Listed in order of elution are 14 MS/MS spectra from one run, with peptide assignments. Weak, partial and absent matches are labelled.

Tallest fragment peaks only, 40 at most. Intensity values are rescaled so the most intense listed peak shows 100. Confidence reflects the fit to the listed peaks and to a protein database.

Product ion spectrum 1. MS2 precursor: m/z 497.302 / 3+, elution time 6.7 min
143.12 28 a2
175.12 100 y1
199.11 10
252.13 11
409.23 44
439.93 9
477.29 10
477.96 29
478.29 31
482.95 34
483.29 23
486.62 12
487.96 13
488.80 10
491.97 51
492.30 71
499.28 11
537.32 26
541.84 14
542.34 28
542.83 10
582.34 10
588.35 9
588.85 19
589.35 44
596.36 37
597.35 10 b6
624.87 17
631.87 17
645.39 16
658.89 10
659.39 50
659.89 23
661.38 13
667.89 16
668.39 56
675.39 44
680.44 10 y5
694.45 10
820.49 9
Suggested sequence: AVNQAIGRVIRHR
Posterior probability: 90%
Close rivals: none found
Organism: Bos taurus
Order not fixed by the main ion series: A1-I6, G7-R8, V9-H12

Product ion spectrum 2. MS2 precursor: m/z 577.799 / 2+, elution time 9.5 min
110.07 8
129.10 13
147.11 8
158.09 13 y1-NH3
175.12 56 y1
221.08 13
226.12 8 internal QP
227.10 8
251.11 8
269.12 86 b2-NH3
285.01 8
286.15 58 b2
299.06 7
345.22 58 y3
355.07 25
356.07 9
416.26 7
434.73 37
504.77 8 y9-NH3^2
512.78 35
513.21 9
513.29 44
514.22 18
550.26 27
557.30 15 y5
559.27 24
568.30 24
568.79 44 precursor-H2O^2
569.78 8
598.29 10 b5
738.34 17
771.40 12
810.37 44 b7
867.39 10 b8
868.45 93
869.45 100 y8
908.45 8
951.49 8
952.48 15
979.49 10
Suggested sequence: ERPSQPDGLR
Posterior probability: 99%
Close rivals: none found
Organism: Bos taurus
Order not fixed by the main ion series: E1-R2, P3-Q5, P6-D7

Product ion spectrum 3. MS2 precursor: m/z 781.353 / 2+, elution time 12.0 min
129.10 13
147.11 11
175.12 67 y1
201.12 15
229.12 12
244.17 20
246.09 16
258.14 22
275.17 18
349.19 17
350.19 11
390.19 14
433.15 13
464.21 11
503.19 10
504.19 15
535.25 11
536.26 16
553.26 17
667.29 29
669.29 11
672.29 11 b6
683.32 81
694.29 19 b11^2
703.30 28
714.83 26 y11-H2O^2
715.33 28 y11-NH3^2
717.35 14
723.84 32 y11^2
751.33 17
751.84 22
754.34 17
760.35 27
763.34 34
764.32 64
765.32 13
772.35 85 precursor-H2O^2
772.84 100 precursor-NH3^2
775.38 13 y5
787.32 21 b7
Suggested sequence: DSRPSEDREWER
Posterior probability: 90%
Close rivals: none found
Organism: Bos taurus
Order not fixed by the main ion series: S2-E6, R8-E11

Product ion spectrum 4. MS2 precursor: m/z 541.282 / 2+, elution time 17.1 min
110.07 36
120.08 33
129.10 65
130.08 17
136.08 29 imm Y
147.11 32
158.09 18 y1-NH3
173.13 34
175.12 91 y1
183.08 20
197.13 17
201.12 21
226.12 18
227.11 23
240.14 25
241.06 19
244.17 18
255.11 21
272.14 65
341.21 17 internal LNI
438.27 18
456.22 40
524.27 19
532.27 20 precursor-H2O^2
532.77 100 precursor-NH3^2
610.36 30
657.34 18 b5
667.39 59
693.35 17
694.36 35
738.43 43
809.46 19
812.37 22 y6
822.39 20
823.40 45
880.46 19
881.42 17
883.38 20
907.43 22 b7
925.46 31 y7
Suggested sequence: RLNIC(cam)YSR
Posterior probability: 98%
Close rivals: none found
Organism: Bos taurus
Order not fixed by the main ion series: N3-C5, Y6-S7

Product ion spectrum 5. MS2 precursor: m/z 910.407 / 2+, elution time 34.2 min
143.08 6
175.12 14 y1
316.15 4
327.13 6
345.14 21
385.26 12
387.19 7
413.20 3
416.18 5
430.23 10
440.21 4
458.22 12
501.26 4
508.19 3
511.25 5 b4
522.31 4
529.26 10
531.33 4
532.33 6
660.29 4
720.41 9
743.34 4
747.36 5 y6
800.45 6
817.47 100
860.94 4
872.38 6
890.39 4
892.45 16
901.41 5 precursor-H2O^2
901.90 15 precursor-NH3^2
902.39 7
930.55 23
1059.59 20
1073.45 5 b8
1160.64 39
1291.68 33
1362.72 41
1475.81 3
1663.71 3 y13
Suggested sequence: RPC(cam)PFWNDINQC(cam)GR
Posterior probability: 90%
Close rivals: none found
Organism: Bos taurus
Order not fixed by the main ion series: P2-P4, F5-D8, I9-G13

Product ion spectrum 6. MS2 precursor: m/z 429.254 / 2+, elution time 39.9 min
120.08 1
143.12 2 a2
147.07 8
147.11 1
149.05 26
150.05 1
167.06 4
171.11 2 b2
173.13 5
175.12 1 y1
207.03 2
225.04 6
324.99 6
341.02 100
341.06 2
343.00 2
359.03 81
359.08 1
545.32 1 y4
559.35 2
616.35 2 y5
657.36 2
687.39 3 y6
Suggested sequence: GLAAALWR
Posterior probability: 90%
Close rivals: none found
Organism: Bos taurus
Order not fixed by the main ion series: G1-L2, A5-W7

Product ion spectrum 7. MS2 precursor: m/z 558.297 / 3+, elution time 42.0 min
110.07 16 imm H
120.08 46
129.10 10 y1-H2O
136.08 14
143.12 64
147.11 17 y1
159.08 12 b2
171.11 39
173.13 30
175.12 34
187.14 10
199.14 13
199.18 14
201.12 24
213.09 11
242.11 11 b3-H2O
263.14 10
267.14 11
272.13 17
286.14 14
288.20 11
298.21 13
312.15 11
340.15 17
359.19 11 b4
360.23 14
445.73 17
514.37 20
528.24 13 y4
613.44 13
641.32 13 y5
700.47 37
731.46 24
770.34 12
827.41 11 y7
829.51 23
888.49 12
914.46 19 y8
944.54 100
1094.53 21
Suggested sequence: GTTVVTSLSSVLHDEK
Posterior probability: 90%
Close rivals: none found
Order not fixed by the main ion series: G1-T2, T3-V4, V5-L8, S10-V11, H13-E15

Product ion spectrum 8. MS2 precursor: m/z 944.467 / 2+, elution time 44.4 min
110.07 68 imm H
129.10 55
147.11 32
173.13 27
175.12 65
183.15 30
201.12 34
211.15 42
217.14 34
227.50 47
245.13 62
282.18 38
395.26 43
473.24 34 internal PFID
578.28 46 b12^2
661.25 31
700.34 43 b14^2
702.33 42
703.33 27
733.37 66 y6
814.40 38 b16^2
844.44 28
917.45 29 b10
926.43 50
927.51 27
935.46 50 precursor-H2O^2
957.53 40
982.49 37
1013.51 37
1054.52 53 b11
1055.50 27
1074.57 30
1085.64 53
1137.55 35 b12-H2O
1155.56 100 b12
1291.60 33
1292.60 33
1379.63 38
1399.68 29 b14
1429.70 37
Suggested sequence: KSMAASGNLGHTPFIDEL
Posterior probability: 90%
Close rivals: none found
Order not fixed by the main ion series: K1-G10, P13-F14, I15-D16, E17-L18

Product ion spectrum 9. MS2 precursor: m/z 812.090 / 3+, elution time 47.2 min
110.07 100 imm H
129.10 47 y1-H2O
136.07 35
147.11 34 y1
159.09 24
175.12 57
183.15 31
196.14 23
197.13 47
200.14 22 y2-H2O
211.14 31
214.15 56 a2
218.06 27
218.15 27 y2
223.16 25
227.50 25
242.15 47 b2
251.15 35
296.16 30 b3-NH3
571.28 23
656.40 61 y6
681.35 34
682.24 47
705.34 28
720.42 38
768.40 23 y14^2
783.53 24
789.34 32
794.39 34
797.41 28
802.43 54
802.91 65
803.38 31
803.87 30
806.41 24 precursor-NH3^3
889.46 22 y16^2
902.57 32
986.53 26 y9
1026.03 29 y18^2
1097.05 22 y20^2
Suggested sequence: QLAAC(cam)ILEAHQNVAQMPLVEAK
Posterior probability: 90%
Close rivals: none found
Organism: Bos taurus
Order not fixed by the main ion series: Q1-L2, C5-I6, L7-E8, A9-V13, A14-M16, P17-E20

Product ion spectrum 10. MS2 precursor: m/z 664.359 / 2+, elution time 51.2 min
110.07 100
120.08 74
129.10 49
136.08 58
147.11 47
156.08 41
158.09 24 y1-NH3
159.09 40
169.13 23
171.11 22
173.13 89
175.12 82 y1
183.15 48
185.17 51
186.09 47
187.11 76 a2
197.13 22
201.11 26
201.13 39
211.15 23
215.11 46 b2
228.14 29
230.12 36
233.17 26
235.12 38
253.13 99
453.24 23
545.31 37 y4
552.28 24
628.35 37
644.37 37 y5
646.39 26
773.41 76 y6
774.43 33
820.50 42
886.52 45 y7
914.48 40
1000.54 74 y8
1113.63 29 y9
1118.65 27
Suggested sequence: DVLNLEVLEQR
Posterior probability: 90%
Close rivals: none found
Organism: Bos taurus
Order not fixed by the main ion series: D1-V2, L8-Q10

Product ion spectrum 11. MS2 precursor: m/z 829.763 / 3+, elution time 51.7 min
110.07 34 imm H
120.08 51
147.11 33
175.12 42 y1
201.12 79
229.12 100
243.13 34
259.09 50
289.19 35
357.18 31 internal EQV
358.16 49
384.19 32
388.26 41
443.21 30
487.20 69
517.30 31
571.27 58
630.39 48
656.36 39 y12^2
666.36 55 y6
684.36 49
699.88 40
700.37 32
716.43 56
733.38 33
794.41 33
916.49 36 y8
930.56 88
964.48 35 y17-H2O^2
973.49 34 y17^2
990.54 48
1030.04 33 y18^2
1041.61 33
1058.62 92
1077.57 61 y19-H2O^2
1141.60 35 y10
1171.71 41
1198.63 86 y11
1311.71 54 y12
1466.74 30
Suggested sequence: GGNSLLDYEQVLGPQHLSYAVAR
Posterior probability: 90%
Close rivals: none found
Organism: Bos taurus
Order not fixed by the main ion series: G1-L5, D7-V11, P14-Q15, H16-L17, S18-A22

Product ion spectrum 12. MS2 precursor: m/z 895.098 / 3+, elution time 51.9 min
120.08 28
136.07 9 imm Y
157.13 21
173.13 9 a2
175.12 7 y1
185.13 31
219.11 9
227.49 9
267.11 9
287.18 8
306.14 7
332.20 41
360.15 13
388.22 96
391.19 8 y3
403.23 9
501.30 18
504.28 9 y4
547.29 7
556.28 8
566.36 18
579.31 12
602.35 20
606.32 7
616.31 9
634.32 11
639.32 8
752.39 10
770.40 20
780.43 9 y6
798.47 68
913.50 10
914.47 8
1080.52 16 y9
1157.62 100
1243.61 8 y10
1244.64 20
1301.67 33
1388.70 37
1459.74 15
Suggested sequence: TVLDNLSPEVQEDYGQDYILSER
Posterior probability: 90%
Close rivals: none found
Organism: Bos taurus
Order not fixed by the main ion series: T1-D13, G15-D17, Y18-I19, S21-E22
Probably co-isolated: AIFASGSPFDPVTLPSGK (2+, m/z 895.97): b2 185.13, b3 332.20, y4 388.22, b4 403.23, y5 501.30, b6 547.29, y6 602.35, b7 634.32, y8 798.47, y9 913.50, y11 1157.62, y13 1301.67, y14 1388.70, y15 1459.74

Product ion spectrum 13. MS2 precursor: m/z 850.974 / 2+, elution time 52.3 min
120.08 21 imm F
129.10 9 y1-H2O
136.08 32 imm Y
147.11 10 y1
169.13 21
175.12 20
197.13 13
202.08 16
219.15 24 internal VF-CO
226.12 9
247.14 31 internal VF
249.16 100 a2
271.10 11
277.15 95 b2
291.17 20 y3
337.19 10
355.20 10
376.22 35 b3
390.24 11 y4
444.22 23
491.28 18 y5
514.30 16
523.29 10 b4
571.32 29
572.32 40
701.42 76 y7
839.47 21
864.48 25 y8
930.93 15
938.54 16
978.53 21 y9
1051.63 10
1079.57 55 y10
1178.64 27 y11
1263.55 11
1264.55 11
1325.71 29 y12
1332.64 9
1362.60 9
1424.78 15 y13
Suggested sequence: YIVFVTNYPLTVSGK
Posterior probability: 90%
Close rivals: none found
Organism: Bos taurus
Order not fixed by the main ion series: Y1-I2, P9-L10, S13-G14

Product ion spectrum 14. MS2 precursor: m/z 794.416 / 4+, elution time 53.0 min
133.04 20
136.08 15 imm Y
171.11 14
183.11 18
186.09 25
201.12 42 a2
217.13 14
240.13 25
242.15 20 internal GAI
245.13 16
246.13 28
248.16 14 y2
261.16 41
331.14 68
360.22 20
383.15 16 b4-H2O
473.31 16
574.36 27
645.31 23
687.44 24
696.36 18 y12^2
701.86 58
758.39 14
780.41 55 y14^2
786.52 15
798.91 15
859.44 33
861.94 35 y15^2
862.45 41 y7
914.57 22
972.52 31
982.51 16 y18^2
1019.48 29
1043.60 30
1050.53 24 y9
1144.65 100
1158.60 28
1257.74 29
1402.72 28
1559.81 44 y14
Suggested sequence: EVGDVTIVVNNAGAIYPADLLSTKDEEITK
Posterior probability: 60%
Close rivals: none found
Probably co-isolated: VAC(cam)ITEQVLTLVNK (2+, m/z 794.45): b2 171.11, y2 261.16, b3 331.14, y3 360.22, y4 473.31, y5 574.36, y6 687.44, y8 914.57, y9 1043.60, y10 1144.65, y11 1257.74

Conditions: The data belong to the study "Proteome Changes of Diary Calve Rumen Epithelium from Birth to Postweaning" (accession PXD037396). The sample material stems from Bos taurus. Sample details: strain: Holstein; material: rumen epithelium. The sample was digested using trypsin. Fragmentation by HCD; spectra measured on Q Exactive HF.